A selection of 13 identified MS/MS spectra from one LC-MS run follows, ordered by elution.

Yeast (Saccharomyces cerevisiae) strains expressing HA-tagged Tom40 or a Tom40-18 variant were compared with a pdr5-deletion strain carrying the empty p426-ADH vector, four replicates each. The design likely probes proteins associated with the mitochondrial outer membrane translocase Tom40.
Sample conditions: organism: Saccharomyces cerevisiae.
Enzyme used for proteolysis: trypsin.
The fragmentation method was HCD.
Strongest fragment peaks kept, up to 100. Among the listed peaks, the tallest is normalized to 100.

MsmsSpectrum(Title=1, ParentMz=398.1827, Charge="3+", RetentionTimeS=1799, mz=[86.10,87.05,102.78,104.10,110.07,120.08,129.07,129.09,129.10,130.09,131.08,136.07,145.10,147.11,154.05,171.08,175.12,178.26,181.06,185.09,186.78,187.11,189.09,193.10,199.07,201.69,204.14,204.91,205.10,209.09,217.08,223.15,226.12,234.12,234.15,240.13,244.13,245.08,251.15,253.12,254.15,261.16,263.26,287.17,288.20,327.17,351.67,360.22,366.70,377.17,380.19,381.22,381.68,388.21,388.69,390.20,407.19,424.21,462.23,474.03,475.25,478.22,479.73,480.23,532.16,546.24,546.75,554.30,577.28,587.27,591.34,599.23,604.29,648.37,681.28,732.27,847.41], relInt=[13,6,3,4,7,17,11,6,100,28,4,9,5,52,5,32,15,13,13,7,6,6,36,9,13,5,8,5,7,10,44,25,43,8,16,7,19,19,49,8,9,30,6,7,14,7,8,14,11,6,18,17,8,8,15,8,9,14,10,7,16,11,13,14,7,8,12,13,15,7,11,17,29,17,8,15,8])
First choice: TDEDKEDVNK 99%
Modified residues: none; Calculated monoisotopic mass: 1191.5255 Da; Bonds covered: 9 of 9; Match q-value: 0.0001
Assignments:
147.11 y1 +K
261.16 y2 +N
131.08 y2++
360.22 y3 +V
475.25 y4 +D
604.29 y5 +E
366.70 y6++ +K
847.41 y7 +D
424.21 y7++
546.24 y9++ +DE
217.08 b2 +TD
129.10 y1-H2O
130.09 y1-NH3
244.13 y2-NH3
587.27 y5-NH3
479.73 y8-H2O++
199.07 b2-H2O
189.09 a2
87.05 immonium N
480.23 y8-H2O++ isotope

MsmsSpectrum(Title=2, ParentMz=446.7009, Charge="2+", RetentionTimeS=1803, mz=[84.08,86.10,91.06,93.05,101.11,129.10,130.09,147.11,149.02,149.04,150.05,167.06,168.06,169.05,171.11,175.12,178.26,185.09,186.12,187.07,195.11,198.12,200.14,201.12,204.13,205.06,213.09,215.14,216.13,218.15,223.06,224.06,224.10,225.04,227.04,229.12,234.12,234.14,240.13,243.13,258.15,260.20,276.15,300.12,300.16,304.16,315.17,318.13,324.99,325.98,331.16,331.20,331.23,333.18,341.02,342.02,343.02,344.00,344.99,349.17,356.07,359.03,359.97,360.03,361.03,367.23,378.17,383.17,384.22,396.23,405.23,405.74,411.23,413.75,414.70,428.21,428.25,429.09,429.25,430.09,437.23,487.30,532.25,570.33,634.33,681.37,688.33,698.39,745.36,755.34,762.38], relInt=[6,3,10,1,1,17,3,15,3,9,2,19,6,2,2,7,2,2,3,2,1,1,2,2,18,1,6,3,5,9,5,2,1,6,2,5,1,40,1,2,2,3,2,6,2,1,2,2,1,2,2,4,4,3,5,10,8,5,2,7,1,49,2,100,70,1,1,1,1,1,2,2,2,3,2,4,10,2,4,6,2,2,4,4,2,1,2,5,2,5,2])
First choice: M(ox)GGVNNER 90%
Modified residues: oxidation on M1; Calculated monoisotopic mass: 891.3869 Da; Bonds covered: 5 of 7; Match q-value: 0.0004
Assignments:
175.12 y1 +R
304.16 y2 +E
532.25 y4 +NN
688.33 y6 +GV
745.36 y7 +G
205.06 b2 +M(ox)G
414.70 precursor-CH4SO++

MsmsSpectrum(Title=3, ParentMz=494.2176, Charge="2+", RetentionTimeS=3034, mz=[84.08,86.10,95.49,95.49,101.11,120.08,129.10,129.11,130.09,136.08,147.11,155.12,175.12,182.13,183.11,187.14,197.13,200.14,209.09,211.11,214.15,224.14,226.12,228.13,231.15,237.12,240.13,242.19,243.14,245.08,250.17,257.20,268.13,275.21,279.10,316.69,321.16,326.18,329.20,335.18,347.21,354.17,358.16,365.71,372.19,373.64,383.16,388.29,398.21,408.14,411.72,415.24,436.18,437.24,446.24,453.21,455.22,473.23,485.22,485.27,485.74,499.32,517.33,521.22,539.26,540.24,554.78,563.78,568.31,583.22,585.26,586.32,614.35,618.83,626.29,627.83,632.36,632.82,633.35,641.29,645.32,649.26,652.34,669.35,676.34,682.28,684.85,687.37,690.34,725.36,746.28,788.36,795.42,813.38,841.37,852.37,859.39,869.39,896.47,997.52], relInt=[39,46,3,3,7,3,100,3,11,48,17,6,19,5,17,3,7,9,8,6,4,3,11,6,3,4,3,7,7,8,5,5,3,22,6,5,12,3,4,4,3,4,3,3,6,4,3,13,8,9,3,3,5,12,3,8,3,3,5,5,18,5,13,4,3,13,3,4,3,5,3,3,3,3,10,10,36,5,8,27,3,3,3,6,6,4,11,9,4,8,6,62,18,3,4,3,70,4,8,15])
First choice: QLYM[+15.9949]DC[+71.0371]K 90%
Assignments:
147.11 y1 +K
321.16 y2 +C[+71.0371]
436.18 y3 +D
583.22 y4 +M[+15.9949]
746.28 y5 +Y
373.64 y5++
129.10 y1-H2O
130.09 y1-NH3
682.28 y5-CH4SO
224.14 b2-H2O
649.26 b5-H2O
214.15 a2
84.08 immonium K-NH3
86.10 immonium L/I
101.11 immonium K
136.08 immonium Y

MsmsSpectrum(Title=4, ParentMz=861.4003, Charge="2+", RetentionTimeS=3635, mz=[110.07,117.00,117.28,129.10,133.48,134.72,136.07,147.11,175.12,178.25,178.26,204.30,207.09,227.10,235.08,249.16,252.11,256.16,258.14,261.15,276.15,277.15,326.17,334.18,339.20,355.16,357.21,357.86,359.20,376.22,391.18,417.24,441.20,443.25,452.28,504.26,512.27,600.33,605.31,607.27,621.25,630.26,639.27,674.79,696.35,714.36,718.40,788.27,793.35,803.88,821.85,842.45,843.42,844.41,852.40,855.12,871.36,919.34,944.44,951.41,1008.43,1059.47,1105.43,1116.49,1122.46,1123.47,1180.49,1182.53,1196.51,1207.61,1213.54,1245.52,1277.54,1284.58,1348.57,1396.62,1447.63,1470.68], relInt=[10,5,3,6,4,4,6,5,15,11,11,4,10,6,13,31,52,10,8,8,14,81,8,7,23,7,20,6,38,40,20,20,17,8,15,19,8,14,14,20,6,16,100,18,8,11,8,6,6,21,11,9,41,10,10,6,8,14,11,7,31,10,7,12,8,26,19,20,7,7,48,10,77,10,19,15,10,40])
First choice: HNPQEC[+71.0371]LDNPELNK 90%
Assignments:
147.11 y1 +K
261.15 y2 +N
600.33 y5 +PEL
714.36 y6 +N
1470.68 y12
252.11 b2 +HN
1008.43 b8
1122.46 b9 +N
1348.57 b11 +PE
674.79 b11++
129.10 y1-H2O
357.21 y3-NH3
696.35 y6-H2O
235.08 b2-NH3
1105.43 b9-NH3
852.40 precursor-H2O++
355.16 internal PQE
110.07 immonium H

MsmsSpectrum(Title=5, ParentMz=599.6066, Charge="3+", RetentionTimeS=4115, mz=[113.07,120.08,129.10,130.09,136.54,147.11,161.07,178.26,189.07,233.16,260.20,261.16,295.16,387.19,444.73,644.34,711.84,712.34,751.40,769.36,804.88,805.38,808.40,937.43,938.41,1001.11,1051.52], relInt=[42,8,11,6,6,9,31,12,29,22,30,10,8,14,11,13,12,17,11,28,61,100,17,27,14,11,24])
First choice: GMADEEIDKTTC[+71.0371]GDLK 90%
Assignments:
147.11 y1 +K
260.20 y2 +L
808.40 y7
1051.52 y9 +DK
711.84 y12++ +EEI
769.36 y13++ +D
804.88 y14++ +A
189.07 b2 +GM
130.09 y1-NH3
161.07 a2
712.34 y12++ isotope
805.38 y14++ isotope

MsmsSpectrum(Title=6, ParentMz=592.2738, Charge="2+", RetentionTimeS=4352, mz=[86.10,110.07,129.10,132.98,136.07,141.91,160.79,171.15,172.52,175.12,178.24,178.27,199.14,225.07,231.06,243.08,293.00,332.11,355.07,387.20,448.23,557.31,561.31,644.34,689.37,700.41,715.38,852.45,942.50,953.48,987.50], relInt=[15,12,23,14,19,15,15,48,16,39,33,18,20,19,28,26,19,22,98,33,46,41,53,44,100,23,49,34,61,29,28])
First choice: DDTYQLC[+71.0371]VR 90%
Assignments:
175.12 y1 +R
448.23 y3 +C[+71.0371]V
561.31 y4 +L
689.37 y5 +Q
852.45 y6 +Y
953.48 y7 +T
231.06 b2 +DD
332.11 b3 +T
86.10 immonium L/I
136.07 immonium Y

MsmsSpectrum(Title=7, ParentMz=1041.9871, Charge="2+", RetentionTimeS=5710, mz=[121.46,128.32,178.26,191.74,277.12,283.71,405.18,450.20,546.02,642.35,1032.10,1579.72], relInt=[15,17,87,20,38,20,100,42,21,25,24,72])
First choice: FEQVPDSLDDQIFVC[+71.0371]EK 90%
Assignments:
450.20 y3 +C[+71.0371]EK
1579.72 y13
277.12 b2 +FE
405.18 b3 +Q

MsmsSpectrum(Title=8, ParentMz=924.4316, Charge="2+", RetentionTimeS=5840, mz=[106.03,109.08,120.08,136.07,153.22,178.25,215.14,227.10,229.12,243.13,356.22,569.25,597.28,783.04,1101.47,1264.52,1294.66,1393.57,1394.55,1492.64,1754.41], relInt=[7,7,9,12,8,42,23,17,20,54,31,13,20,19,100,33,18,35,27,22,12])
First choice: ELLVEYPEYDC[+71.0371]FTR 90%
Assignments:
597.28 y4
1101.47 y8
1264.52 y9 +Y
1393.57 y10 +E
1492.64 y11 +V
243.13 b2 +EL
356.22 b3 +L
215.14 a2
227.10 internal PE
229.12 internal VE
120.08 immonium F
136.07 immonium Y

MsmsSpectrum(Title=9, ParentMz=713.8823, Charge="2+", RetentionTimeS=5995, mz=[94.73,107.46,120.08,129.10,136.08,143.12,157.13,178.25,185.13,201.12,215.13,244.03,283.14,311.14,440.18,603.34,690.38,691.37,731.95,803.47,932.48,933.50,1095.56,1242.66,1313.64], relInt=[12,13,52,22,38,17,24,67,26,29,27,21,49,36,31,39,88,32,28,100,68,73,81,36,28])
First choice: IAFYEISSEVIR 90%
Modified residues: none; Calculated monoisotopic mass: 1425.7504 Da; Bonds covered: 5 of 11; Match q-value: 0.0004
Assignments:
603.34 y5
690.38 y6 +S
803.47 y7 +I
1095.56 y9 +YE
1242.66 y10 +F
185.13 b2 +IA
157.13 a2
201.12 internal IS
440.18 internal FYE
120.08 immonium F
136.08 immonium Y

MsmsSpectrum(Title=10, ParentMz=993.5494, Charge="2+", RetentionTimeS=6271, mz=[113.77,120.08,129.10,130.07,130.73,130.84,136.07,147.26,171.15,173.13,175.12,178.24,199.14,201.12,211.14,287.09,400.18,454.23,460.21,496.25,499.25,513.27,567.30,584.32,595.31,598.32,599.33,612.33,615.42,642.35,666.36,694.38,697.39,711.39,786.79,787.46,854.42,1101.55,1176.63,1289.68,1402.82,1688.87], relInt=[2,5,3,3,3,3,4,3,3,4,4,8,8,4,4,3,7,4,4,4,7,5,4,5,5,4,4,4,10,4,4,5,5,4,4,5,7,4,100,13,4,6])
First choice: VVVNGDLIPYEGDLIITR 90%
Modified residues: none; Calculated monoisotopic mass: 1985.0833 Da; Bonds covered: 7 of 17; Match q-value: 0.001
Assignments:
175.12 y1 +R
615.42 y5
787.46 y7 +GD
1176.63 y10 +PYE
1688.87 y15
199.14 b2 +VV
697.39 b7
171.15 a2
211.14 internal IP
400.18 internal NGDL
136.07 immonium Y

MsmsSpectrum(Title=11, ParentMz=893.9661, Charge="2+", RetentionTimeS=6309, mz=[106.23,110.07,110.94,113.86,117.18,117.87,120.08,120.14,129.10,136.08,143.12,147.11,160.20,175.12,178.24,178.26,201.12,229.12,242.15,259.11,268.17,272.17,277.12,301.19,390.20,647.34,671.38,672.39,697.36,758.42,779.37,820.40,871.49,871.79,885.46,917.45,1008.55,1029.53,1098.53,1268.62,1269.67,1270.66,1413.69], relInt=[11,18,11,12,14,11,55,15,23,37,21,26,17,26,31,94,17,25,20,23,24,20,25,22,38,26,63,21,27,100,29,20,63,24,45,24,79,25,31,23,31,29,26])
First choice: (ac)-SFLQNFHISPGQTIR 99%
Modified residues: acetylation on the N-terminus; Calculated monoisotopic mass: 1785.9162 Da; Bonds covered: 8 of 14; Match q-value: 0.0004
Assignments:
175.12 y1 +R
671.38 y6
758.42 y7 +S
871.49 y8 +I
1008.55 y9 +H
1269.67 y11 +NF
277.12 b2 +(ac)-SF
390.20 b3 +L
779.37 b6 +QNF
1029.53 b8 +HI
259.11 b2-H2O
1098.53 b9-H2O
885.46 precursor-NH3++
201.12 internal IS
110.07 immonium H
120.08 immonium F

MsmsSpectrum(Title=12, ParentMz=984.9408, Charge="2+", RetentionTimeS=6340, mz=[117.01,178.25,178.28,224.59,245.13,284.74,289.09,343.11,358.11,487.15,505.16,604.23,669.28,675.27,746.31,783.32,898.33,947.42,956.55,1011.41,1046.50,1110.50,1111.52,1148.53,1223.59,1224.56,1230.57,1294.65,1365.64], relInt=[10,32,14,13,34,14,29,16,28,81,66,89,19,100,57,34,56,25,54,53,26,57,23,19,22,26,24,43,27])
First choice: [+42.0106]-MDSEVAALVIDNGSGM[+15.9949]C[+71.0371]K 90%
Assignments:
783.32 y7
898.33 y8 +D
1011.41 y9 +I
1110.50 y10 +V
1223.59 y11 +L
1365.64 y13 +AA
289.09 b2 +[+42.0106]-MD
505.16 b4 +SE
604.23 b5 +V
675.27 b6 +A
746.31 b7 +A
1046.50 y10-CH4SO
358.11 b3-H2O
487.15 b4-H2O

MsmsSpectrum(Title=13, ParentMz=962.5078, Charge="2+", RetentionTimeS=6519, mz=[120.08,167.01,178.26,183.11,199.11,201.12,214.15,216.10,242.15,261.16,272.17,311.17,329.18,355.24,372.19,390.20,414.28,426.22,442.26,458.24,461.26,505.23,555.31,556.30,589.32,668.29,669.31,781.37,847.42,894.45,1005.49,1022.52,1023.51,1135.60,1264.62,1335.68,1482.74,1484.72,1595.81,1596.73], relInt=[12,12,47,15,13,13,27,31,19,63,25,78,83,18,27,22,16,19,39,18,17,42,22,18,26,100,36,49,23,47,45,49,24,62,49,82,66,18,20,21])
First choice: LSQLFAEIQLIYDENK 99%
Modified residues: none; Calculated monoisotopic mass: 1922.9989 Da; Bonds covered: 13 of 15; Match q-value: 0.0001
Assignments:
261.16 y2 +NK
390.20 y3 +E
505.23 y4 +D
668.29 y5 +Y
781.37 y6 +I
894.45 y7 +L
1022.52 y8 +Q
1135.60 y9 +I
1264.62 y10 +E
1335.68 y11 +A
1482.74 y12 +F
1595.81 y13 +L
201.12 b2 +LS
329.18 b3 +Q
442.26 b4 +L
372.19 y3-H2O
1005.49 y8-NH3
183.11 b2-H2O
311.17 b3-H2O
214.15 internal QL-CO
216.10 internal SQ
242.15 internal QL
355.24 internal IQL
120.08 immonium F